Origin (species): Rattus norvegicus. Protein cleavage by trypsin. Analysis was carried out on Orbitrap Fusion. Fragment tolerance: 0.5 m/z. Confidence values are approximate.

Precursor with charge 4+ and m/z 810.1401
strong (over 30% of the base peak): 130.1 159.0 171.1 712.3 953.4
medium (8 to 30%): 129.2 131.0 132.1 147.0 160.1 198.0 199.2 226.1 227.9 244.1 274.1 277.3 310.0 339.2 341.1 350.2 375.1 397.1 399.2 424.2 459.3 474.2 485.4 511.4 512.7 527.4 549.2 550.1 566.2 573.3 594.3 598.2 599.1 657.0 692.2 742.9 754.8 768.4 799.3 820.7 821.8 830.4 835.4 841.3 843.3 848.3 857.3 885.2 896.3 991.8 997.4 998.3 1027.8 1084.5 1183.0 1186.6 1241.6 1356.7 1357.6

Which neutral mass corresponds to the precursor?
3236.531 Da [(m/z − 1.00728) × 4].

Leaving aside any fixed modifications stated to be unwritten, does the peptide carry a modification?
No modifications to list.

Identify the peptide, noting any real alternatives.
SADLEHDQTMLDKLVDGLATSWVNSSNYK
Match probability: 99%

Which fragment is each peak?
130.1 (y1-NH3) | 147.0 (y1) | 274.1 (b3) | 310.0 (y2) | 424.2 (y3) | 598.2 (y5) | 712.3 (y6) | 742.9 (b13++) | 768.4 (b7) | 799.3 (b14++) | 820.7 (y15++) | 896.3 (b8) | 991.8 (b18++) | 997.4 (y8 or b9) | 1084.5 (y9) | 1241.6 (b11)

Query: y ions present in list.
y1, y2, y3, y5, y6, y9 and y15.